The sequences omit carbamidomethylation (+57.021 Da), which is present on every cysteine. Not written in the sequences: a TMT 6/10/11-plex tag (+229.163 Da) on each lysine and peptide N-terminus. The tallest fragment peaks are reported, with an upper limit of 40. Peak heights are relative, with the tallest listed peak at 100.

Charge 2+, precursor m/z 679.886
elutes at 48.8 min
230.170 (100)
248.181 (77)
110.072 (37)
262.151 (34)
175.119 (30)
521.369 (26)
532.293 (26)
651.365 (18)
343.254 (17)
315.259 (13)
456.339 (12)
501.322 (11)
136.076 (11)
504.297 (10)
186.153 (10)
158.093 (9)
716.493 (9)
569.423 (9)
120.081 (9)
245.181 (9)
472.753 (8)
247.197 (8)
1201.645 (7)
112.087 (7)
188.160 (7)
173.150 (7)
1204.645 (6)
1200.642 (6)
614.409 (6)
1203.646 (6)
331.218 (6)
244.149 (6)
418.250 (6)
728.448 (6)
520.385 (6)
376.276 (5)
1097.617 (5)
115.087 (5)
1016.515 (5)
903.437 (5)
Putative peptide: LILFHEDSR
Probability correct: 99%
Could also be: none in contention
PTMs: only the fixed ones
Molecular formula: C59[13C]4H100N15[15N]O17
Calculated mass: 1357.7557 Da
Share of listed intensity explained: 50%
Cleavages seen: 6 of 8
Protein: Chaperonin GroEL 2 (groEL2, Q5N3T6)
Position in protein: 4-12
Measured neutral mass: 1357.757 Da
Annotated peaks: 175.119 is y1; 262.151 is y2; 903.437 is y7; 1016.515 is y8; 343.254 is b1; 456.339 is b2; 569.423 is b3; 716.493 is b4; 1097.617 is b7; 158.093 is y1-NH3; 315.259 is a1; 110.072 is immonium H; 112.087 is immonium R-NH3; 120.081 is immonium F; 230.170 is tag ion

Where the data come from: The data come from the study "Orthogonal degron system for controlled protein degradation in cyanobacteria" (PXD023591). Derived from Synechococcus elongatus PCC 7942 = FACHB-805. Sample conditions: strain: PCC 7942; method: TMT labelling, nanoLC-MS/MS Q Exactive HF-X, HCD DDA; mixed conditions: uninduced, 2 h induced, 4 h induced degron system (3 replicates each). Proteins were cut into peptides with trypsin.